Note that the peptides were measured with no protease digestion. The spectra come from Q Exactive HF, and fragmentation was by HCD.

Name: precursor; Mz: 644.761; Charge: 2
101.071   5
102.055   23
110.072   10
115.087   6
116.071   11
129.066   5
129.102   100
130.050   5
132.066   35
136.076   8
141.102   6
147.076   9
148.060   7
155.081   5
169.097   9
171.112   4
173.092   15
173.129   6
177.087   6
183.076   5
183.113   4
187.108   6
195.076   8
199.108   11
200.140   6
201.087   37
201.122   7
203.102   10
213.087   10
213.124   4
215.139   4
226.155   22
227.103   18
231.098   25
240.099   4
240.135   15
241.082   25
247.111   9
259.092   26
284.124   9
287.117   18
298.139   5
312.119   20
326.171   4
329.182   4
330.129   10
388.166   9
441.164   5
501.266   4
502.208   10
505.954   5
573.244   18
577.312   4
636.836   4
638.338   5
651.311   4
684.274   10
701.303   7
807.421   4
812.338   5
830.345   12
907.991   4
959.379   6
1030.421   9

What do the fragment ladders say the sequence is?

For precursor m/z 644.761 and charge 2+: neutral mass 1287.507 Da.

From the C-terminus, the y series, with water plus one proton (19.018) as its origin:
y2 287.117: +268.099 = a gap (could be H + M, in either order)
y3 388.166: +101.049 = T
y4 502.208: +114.042 = N
y5 573.244: +71.036 = A
y6 701.303: +128.059 = Q
y7 830.345: +129.042 = E
y8 959.379: +129.034 = E
y9 1030.421: +71.042 = A
From the last y ion up to MH+: 258.09 = a mass that would fit E + E

b series from the N-terminal end, starting value H+ (1.007):
b2 259.092: +258.085 = a mass that would fit E + E
b3 330.129: +71.037 = A

The steps fix [gap 258.085]AEEQANT[gap 268.099], where a mass stands for residues that they leave open.

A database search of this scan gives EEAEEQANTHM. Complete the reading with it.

258.085 Da is EE, whose residues add up to 258.085.
268.099 Da is HM, whose residues add up to 268.099.
Total: 1287.504 Da calculated, 1287.507 Da from the precursor.

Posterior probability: 99%
Fragment ions: 101.071 = imm(Q); 102.055 = a1; 110.072 = imm(H); 231.098 = a2; 241.082 = b2-H2O; 259.092 = b2; 287.117 = y2; 312.119 = b3-H2O; 330.129 = b3; 388.166 = y3; 441.164 = b4-H2O; 502.208 = y4; 573.244 = y5; 684.274 = y6-NH3; 701.303 = y6; 812.338 = y7-H2O; 830.345 = y7; 959.379 = y8; 1030.421 = y9